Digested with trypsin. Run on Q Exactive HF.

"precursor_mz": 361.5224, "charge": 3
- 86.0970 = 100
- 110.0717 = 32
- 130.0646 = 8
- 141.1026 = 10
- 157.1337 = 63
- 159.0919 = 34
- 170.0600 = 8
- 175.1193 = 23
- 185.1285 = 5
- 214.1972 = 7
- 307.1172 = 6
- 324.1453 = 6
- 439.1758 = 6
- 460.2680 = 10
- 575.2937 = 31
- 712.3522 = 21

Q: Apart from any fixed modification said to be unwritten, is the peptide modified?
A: Negative.

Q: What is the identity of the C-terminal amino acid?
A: R, arginine.

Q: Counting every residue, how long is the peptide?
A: A total of 8 residues.

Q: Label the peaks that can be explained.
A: 175.1193 -> y1 +R; 460.2680 -> y3 +WV; 575.2937 -> y4 +D; 712.3522 -> y5 +H; 185.1285 -> b2 +AL; 157.1337 -> a2; 324.1453 -> internal WH; 439.1758 -> internal WHD; 86.0970 -> immonium L/I; 110.0717 -> immonium H; 159.0919 -> immonium W

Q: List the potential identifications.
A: ALWHDWVR [0.99]

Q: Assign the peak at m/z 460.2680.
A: What appears at m/z 460.2680 is y3, namely the last 3 residues (WVR), charge 1+.

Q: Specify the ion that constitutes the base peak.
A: The ion observed at m/z 86.0970 is immonium L/I. It represents the immonium ion of leucine or isoleucine.